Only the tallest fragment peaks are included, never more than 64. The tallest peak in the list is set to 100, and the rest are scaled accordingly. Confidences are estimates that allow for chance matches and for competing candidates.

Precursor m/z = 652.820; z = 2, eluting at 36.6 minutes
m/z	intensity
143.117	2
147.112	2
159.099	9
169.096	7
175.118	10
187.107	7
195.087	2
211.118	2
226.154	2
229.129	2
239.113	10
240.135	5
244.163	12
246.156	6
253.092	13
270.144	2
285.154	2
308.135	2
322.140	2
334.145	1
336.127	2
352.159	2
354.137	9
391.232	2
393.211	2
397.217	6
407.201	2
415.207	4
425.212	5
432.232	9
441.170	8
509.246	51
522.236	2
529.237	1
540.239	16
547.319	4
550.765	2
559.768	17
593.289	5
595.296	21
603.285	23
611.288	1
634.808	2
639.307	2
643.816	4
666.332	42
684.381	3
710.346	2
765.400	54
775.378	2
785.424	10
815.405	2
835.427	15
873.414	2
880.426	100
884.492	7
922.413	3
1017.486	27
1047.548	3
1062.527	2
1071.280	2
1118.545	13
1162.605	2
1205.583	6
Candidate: VSTHDVAYWAR
Estimated confidence: confident
PTMs: none | Molecular formula: C59H85N17O17 | Calculated mass: 1303.6309 Da | Bonds covered: 10 of 10 | Neutral mass: 1303.625 Da | Residues whose order the peaks leave open: none
Peak annotations:
| m/z | ion |
|---|---|
| 169.096 | b2-H2O |
| 175.118 | y1 |
| 187.107 | b2 |
| 211.118 | internal TH-CO |
| 229.129 | y2-NH3 |
| 239.113 | internal TH |
| 246.156 | y2 |
| 253.092 | internal HD |
| 270.144 | b3-H2O |
| 336.127 | internal THD-H2O |
| 352.159 | internal HDV |
| 354.137 | internal THD |
| 397.217 | a4 |
| 407.201 | b4-H2O |
| 415.207 | y3-NH3 |
| 425.212 | b4 |
| 432.232 | y3 |
| 441.170 | internal STHD |
| 509.246 | y8^2 |
| 540.239 | b5 |
| 550.765 | y9-H2O^2 |
| 559.768 | y9^2 |
| 595.296 | y4 |
| 603.285 | y10^2 |
| 639.307 | b6 |
| 643.816 | prec-H2O^2 |
| 666.332 | y5 |
| 710.346 | b7 |
| 765.400 | y6 |
| 873.414 | b8 |
| 880.426 | y7 |
| 1017.486 | y8 |

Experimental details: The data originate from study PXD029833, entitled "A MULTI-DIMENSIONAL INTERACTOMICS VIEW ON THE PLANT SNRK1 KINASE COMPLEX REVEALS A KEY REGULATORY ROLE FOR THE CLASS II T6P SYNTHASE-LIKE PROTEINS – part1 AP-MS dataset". The biological material was derived from Arabidopsis thaliana. The protease used was trypsin.